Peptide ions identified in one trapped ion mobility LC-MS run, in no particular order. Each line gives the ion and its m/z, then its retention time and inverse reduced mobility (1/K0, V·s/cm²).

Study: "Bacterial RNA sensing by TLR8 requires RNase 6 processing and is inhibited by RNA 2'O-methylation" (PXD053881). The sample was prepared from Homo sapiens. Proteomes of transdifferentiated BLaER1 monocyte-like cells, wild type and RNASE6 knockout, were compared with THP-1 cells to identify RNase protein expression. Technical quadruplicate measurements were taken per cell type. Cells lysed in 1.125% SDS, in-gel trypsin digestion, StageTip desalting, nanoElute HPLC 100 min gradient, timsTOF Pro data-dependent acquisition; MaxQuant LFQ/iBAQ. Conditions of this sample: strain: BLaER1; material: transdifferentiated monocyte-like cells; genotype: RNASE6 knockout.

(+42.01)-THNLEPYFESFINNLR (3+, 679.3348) RT 90.2 min; 1/K0 = 0.909
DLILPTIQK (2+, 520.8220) RT 65.1 min; 1/K0 = 0.860
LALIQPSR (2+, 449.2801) RT 34.5 min; 1/K0 = 0.823
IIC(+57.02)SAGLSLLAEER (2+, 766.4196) RT 70.1 min; 1/K0 = 1.025
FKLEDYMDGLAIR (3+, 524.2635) RT 78.1 min; 1/K0 = 0.796
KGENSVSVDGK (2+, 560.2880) RT 4.4 min; 1/K0 = 0.859
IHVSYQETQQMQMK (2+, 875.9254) RT 32.4 min; 1/K0 = 1.074
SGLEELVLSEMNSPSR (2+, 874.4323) RT 82.1 min; 1/K0 = 1.087
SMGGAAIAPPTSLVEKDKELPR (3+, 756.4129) RT 53.9 min; 1/K0 = 0.999
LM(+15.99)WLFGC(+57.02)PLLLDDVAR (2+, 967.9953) RT 92.8 min; 1/K0 = 1.160
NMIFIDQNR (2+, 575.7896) RT 47.5 min; 1/K0 = 0.892
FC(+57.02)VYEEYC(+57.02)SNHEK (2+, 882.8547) RT 32.4 min; 1/K0 = 1.095
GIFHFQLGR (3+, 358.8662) RT 57.5 min; 1/K0 = 0.716
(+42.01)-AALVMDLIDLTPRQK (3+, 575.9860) RT 88.9 min; 1/K0 = 0.856
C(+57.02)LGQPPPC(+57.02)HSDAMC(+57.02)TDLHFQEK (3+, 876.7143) RT 44.3 min; 1/K0 = 0.944
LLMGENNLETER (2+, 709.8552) RT 42.2 min; 1/K0 = 0.999